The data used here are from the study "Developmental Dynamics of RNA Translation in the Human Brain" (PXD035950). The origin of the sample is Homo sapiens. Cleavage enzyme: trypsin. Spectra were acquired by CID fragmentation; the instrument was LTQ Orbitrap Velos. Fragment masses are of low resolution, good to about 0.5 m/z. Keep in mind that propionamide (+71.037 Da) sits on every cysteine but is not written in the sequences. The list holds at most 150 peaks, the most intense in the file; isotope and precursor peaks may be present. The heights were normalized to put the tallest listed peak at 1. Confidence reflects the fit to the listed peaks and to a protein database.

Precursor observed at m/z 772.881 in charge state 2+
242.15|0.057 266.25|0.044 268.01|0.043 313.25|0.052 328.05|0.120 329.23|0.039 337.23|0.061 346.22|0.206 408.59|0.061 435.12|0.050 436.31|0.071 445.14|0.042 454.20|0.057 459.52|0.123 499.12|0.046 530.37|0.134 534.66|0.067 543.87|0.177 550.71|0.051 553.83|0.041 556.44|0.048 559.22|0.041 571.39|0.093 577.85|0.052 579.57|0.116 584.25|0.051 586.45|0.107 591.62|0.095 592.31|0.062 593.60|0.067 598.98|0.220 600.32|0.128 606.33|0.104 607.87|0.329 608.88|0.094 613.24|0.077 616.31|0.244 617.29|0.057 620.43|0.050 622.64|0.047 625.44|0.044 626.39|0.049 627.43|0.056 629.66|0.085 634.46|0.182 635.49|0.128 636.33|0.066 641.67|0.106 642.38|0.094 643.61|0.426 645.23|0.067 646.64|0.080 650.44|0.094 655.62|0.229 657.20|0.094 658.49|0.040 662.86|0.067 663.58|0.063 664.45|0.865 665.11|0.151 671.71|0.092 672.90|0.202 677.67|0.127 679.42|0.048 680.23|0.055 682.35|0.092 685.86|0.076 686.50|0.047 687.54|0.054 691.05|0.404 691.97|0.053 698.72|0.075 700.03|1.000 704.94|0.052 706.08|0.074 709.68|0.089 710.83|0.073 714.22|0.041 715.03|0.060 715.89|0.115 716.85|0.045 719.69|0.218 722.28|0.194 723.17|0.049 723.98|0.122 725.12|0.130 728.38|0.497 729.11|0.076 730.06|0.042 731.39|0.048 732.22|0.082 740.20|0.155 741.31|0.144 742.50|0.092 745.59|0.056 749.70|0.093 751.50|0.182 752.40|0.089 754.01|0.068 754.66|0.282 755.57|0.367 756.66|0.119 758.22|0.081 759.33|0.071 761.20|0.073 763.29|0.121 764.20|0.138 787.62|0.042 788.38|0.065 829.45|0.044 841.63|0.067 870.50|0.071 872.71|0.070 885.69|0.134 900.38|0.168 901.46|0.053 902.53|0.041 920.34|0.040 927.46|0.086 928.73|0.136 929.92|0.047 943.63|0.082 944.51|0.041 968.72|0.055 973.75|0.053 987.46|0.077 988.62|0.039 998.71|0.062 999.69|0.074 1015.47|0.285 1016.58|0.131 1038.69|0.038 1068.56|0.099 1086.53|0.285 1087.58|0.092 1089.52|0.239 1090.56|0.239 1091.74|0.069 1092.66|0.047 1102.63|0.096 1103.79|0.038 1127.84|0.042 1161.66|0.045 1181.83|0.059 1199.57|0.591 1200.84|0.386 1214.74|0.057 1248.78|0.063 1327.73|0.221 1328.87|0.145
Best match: LSELDDRADALQAGA - 0.99
Modified residues: none
Molecular formula: C63H105N19O26
Matched intensity: 29%
Backbone bonds with an ion: 10 of 14
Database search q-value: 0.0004
Precursor neutral mass: 1543.747 Da
Specificity: one end was not made by the enzyme
Marked peaks: y4 = 346.22 | y6 +AL = 530.37 | y11 = 1102.63 | y13^2 +EL = 672.90 | b7 = 829.45 | b8 +A = 900.38 | b9 +D = 1015.47 | b10 +A = 1086.53 | b11 +L = 1199.57 | b12 +Q = 1327.73 | b12^2 = 664.45 | b13^2 +A = 700.03 | b14^2 +G = 728.38 | b10-H2O = 1068.56 | b8 iso1 = 901.46 | b9 iso1 = 1016.58 | b10 iso1 = 1087.58 | y11 iso1 = 1103.79 | b12 iso1 = 1328.87